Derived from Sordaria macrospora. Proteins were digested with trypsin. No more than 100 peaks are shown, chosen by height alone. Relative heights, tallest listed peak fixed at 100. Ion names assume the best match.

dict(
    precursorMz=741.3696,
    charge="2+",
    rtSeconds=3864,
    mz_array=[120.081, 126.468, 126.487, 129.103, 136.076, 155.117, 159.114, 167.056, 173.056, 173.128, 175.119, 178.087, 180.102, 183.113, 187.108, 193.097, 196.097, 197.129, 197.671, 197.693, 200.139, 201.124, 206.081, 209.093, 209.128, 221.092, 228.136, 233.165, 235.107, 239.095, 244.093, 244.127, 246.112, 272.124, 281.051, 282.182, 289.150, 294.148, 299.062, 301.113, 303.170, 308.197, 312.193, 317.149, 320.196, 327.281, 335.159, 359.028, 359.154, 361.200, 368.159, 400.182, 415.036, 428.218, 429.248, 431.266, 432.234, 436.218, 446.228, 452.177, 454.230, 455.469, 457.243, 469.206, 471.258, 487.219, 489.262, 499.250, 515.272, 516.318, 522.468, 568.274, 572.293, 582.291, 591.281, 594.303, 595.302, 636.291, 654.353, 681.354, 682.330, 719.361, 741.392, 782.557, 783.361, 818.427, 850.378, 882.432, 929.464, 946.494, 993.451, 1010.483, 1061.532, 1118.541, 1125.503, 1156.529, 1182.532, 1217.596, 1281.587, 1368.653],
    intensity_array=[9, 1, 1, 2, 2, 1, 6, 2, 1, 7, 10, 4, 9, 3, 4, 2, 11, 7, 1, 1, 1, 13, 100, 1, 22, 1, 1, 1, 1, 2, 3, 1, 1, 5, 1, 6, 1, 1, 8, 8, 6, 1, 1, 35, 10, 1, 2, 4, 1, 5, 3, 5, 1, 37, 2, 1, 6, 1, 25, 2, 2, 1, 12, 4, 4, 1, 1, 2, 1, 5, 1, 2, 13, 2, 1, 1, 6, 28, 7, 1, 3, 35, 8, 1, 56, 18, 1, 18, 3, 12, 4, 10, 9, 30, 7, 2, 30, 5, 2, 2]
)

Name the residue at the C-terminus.
Arginine [R].

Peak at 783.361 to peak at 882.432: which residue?
The step is 99.071; valine (V) has residue mass 99.068 and matches it.

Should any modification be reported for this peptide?
Yes, as follows: oxidation on M10.

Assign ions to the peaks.
175.119 -> y1 | 361.200 -> y2 | 432.234 -> y3 | 636.291 -> y5 | 783.361 -> y6 | 882.432 -> y7 | 1010.483 -> y8 | 1125.503 -> y9 | 1182.532 -> y10 | 1281.587 -> y11 | 1368.653 -> y12 | 201.124 -> b2 | 515.272 -> y4-CH4SO | 572.293 -> y5-CH4SO | 719.361 -> y6-CH4SO | 818.427 -> y7-CH4SO | 946.494 -> y8-CH4SO | 993.451 -> y8-NH3 | 1118.541 -> y10-CH4SO | 183.113 -> b2-H2O | 282.182 -> b3-H2O | 454.230 -> b5-H2O | 582.291 -> b6-H2O | 681.354 -> b7-H2O | 682.330 -> b7-NH3 | 173.128 -> a2 | 244.127 -> internal SVG | 272.124 -> internal VGD | 301.113 -> internal GDQ | 359.154 -> internal SVGD | 400.182 -> internal VGDQ | 120.081 -> immonium F

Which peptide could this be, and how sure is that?
  LSVGDQVFGM(+15.99)AWR (90%)

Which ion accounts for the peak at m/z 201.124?
The peak at m/z 201.124 is assigned to b2, which represents the first 2 residues (LS), charge 1+.

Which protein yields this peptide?
Enoyl reductase (ER) domain-containing protein (SMACR_00250, A0A8S9A423), residues 101 to 113.